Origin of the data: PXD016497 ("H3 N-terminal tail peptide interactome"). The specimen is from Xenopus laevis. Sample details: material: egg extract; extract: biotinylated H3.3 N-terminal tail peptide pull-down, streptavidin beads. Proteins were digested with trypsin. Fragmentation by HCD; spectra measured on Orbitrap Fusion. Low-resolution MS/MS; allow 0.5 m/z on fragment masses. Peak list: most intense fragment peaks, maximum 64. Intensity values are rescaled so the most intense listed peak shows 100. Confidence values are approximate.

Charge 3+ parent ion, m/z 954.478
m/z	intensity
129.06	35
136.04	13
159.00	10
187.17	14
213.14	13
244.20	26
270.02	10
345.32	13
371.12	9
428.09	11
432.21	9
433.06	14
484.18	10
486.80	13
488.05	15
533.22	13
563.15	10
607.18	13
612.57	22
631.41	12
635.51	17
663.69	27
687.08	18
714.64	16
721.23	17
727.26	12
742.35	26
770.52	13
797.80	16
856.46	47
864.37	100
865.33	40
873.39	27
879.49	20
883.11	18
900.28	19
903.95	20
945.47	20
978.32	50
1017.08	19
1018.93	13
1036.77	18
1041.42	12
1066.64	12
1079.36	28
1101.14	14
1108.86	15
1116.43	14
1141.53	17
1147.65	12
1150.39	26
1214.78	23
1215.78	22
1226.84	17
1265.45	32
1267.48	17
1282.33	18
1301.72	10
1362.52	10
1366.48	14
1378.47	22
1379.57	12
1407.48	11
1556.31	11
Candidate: KNIMEKEPAVTIEIDATNPGYDAWR (prob. 90%)
Mods: none
Elemental formula: C126H197N33O41S
Intensity explained: 40%
Cleavages seen: 10 of 24
Organism: Xenopus laevis
Order not fixed by the main ion series: K1-M4, E5-E7, P8-A9, V10-E13, P19-D22, A23-R25
Annotation:
136.04,imm Y
159.00,imm W
244.20,b(4)²⁺
432.21,y(3)
727.26,b(6)-NH3
742.35,b(13)²⁺
856.46,b(15)²⁺
864.37,y(7)
865.33,y(7) isotope
873.39,b(7)
978.32,y(8)
1041.42,b(9)
1079.36,y(9)
1150.39,y(10)
1265.45,y(11)
1378.47,y(12)
1379.57,y(12) isotope